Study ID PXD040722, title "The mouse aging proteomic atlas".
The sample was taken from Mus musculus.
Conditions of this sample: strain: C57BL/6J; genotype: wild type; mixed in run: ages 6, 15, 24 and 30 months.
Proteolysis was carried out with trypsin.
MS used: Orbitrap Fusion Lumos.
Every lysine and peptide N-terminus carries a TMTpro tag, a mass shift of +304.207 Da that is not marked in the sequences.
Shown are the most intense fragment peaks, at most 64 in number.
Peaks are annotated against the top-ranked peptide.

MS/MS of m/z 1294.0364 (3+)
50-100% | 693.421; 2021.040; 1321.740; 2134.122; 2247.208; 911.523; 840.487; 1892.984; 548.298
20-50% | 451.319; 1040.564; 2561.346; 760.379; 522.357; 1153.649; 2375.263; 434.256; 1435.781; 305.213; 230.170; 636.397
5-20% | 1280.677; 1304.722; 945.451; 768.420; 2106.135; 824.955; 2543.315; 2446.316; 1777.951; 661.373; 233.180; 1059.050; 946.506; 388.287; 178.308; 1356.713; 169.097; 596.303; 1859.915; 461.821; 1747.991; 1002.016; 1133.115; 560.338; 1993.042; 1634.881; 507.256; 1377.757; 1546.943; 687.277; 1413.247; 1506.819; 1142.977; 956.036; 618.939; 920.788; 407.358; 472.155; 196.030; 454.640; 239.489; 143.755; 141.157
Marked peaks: 169.097 internal PA, 305.213 whole tag, 434.256 b1, 451.319 y1, 522.357 y2, 548.298 b2, 636.397 y3, 661.373 y10 2+, 693.421 y4, 840.487 y5, 911.523 y6, 946.506 b12 2+, 1002.016 b13-NH3 2+, 1040.564 y7, 1153.649 y8, 1304.722 y10-NH3, 1321.740 y10, 1435.781 y11, 1506.819 y12, 1634.881 y13
Interpretation: ENPNANKGTLEDQIIQANPALEAFGNAK, 99%
Modifications: only the fixed ones | Formula: C151[13C]21H278N40[15N]6O54 | Error: -1.9 ppm | Backbone bonds with an ion: 15 of 27 | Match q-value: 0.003 | Species: Mus musculus | Precursor neutral mass: 3879.087 Da | Order taken from the database: P3-D12, Q13-I15, P19-A20